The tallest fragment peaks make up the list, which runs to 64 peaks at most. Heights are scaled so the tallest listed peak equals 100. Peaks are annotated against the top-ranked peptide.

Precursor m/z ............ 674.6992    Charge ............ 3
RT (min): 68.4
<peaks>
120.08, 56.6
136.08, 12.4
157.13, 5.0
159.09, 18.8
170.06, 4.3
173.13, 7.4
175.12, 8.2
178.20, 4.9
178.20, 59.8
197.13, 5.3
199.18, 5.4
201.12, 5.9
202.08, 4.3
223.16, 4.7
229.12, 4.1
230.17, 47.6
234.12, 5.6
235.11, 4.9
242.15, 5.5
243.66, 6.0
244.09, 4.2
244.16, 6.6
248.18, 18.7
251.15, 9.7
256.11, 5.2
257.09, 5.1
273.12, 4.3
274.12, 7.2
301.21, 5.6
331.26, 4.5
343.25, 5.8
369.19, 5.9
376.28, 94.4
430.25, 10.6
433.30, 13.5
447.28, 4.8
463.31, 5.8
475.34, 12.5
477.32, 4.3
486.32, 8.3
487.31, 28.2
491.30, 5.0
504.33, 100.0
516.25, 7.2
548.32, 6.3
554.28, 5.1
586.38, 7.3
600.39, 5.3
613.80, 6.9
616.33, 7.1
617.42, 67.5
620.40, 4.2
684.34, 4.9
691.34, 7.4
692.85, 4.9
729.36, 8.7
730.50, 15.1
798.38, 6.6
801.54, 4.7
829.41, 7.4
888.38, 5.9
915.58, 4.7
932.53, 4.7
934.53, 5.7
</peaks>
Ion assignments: {"376.28": "y(1) +K(tmt)", "504.33": "y(2) +Q", "617.42": "y(3) +L", "730.50": "y(4) +L", "801.54": "y(5) +A", "915.58": "y(7) +GG", "274.12": "b(2) +WS", "516.25": "b(4) +IE", "729.36": "b(6) +NV", "486.32": "y(2)-H2O", "487.31": "y(2)-NH3", "244.16": "y(2)-NH3(2+)", "600.39": "y(3)-NH3", "256.11": "b(2)-H2O", "369.19": "b(3)-H2O", "798.38": "b(7)-H2O", "173.13": "SI-CO internal", "201.12": "SI internal", "202.08": "GSG internal", "235.11": "SF internal", "242.15": "LQ internal", "244.09": "EN internal", "273.12": "SGGA internal", "120.08": "imm(F)", "159.09": "imm(W)", "230.17": "intact tag"}
Proposed sequence: WSIENVSFGSGGALLQK(tmt) (99%)
Chemical formula: C89[13C]4H145N22[15N]O27; Calculated mass: 2021.0785 Da; Mass error: -1.3 ppm; Bonds covered: 9 of 16; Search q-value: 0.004; Protein: Nicotinamide phosphoribosyltransferase (Nampt, Q99KQ4); Position in protein: 373-389; Protein's organism: Mus musculus; Observed mass: 2021.076 Da

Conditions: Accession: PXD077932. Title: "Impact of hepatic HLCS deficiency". Organism: Mus musculus. The sample: run type: fraction series; material: liver; genotype: Hlcs floxed; time: 24 h fasted; tmt mix: eGFP-injected control and iCre-injected Hlcs liver knockout; fraction: 8. The digestion used trypsin. The instrument was Orbitrap Fusion Lumos, and the fragmentation method was HCD.